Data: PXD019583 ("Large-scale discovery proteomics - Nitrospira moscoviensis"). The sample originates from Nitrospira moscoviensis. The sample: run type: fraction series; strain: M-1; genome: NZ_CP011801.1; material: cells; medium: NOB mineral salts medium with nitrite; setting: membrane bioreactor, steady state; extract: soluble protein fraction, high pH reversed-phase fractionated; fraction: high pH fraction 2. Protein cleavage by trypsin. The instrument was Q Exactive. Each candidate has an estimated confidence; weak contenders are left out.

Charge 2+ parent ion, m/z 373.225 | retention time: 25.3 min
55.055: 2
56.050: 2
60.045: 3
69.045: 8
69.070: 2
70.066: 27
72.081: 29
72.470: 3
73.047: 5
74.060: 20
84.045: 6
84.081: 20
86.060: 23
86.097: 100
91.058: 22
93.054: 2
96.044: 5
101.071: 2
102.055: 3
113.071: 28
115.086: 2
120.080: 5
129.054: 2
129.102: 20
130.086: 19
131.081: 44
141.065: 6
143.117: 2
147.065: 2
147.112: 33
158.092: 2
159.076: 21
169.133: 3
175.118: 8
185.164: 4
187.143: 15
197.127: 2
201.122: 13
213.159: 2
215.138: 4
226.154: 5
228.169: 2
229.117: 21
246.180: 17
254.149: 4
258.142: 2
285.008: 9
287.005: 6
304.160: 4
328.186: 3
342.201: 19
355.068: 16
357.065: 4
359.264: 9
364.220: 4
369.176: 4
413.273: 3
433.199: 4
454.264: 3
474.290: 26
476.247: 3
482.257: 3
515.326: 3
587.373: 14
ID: GTIDLVK 99%
Chemical formula: C33H60N8O11
Calculated monoisotopic mass: 744.4382 Da
Explained intensity: 68%
Bonds covered: 5 of 6
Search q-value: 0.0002
Source protein: Elongation factor G (fusA, A0A0K2G9I2)
Protein's organism: Nitrospira moscoviensis
Order taken from the database: G1-T2
Peak labels:
- imm(V), 72.08
- imm(T), 74.06
- imm(K-NH3), 84.08
- imm(L/I), 86.10
- y1-H2O, 129.10
- y1-NH3, 130.09
- a2, 131.08
- b2-H2O, 141.07
- y1, 147.11
- b2, 159.08
- int(LV-CO), 185.16
- int(TI-CO), 187.14
- int(TI-H2O), 197.13
- int(ID-CO), 201.12
- int(LV), 213.16
- int(TI), 215.14
- y2-H2O, 228.17
- int(ID), 229.12
- y2, 246.18
- b3-H2O, 254.15
- int(DLV), 328.19
- int(IDL), 342.20
- y3, 359.26
- prec-H2O^2, 364.22
- b4-H2O, 369.18
- y4, 474.29
- b5-H2O, 482.26
- y5, 587.37